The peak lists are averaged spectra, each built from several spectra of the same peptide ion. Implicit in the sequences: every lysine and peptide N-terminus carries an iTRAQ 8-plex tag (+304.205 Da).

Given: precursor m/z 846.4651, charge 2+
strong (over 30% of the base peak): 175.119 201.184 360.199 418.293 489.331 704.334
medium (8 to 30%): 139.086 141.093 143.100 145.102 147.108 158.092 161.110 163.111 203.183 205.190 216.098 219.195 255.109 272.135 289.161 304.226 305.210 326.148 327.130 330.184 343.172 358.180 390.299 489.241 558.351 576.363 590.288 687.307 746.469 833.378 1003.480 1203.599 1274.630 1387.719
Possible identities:
* LASIGLENTEANR (high)
Elemental formula: C64[13C]7H122N21[15N]O25
Bonds covered: 12 of 12
Protein match: Fructose-bisphosphate aldolase 1, chloroplastic (FBA1, Q9SJU4)
Organism: Arabidopsis thaliana
Residues whose order the peaks leave open: none
Fragment ions: 158.092 -> y1-NH3, 175.119 -> y1, 216.098 -> internal NT, 272.135 -> y2-NH3, 289.161 -> y2, 305.210 -> whole tag, 343.172 -> y3-NH3, 360.199 -> y3, 390.299 -> a1, 418.293 -> b1, 489.241 -> y4, 489.331 -> b2, 558.351 -> b3-H2O, 576.363 -> b3, 590.288 -> y5, 687.307 -> y6-NH3, 704.334 -> y6, 746.469 -> b5, 833.378 -> y7, 1003.480 -> y9, 1203.599 -> y11, 1274.630 -> y12

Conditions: The sample was obtained from Arabidopsis thaliana. Fragmentation technique: HCD.